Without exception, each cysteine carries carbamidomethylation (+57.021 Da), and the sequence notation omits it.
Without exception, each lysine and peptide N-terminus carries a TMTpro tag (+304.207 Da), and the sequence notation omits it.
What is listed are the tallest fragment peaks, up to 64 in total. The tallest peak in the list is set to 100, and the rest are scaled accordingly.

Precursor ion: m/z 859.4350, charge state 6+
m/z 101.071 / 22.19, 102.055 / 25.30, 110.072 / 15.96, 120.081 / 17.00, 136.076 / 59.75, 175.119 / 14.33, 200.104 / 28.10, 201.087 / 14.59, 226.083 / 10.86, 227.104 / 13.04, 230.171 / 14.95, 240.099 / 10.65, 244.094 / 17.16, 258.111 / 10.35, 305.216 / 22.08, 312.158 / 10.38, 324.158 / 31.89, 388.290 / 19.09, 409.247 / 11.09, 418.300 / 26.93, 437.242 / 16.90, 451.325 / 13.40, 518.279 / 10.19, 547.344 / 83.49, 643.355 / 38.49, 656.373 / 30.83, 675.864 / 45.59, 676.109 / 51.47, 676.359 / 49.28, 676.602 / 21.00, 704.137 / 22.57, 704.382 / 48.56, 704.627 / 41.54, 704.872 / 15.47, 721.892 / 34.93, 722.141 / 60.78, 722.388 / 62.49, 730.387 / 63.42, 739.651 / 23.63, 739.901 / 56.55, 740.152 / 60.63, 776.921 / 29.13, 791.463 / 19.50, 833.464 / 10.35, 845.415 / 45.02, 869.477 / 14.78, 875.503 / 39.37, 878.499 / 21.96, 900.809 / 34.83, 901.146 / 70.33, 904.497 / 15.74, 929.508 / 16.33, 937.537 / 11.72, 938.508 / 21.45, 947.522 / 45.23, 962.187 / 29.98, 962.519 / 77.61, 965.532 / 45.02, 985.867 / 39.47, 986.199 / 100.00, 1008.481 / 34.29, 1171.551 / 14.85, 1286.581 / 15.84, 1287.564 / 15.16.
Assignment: KHEAFESDLAAHQDRVEQIAAIAQELNELDYYDSPSVNAR
Confidence: probable, 90%
Modified residues: only the fixed ones; Formula: C212[13C]14H350N58[15N]4O75; Calculated mass: 5150.5831 Da; Mass error: -3.2 ppm; Explained intensity: 41%; Observed mass: 5150.566 Da
Interpreted peaks: imm(Q) = 101.071, imm(E) = 102.055, imm(H) = 110.072, imm(F) = 120.081, imm(Y) = 136.076, y1 = 175.119, whole tag = 305.216, b8+++ = 518.279, y6 = 643.355, y7 = 730.387, b8++ = 776.921, b9++ = 833.464, y8 = 845.415, b18+++ = 900.809, b18+++ 13C = 901.146, b11++ = 904.497, b19+++ = 938.508, b20+++ = 962.187, b20+++ 13C = 962.519, b21+++ = 985.867, b21+++ 13C = 986.199, y9 = 1008.481, y10 = 1171.551, y11 = 1286.581

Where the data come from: Taxonomy: Mus musculus. The sample: material: medial prefrontal cortex. The protease here was trypsin. The peptides were measured on Orbitrap Fusion Lumos.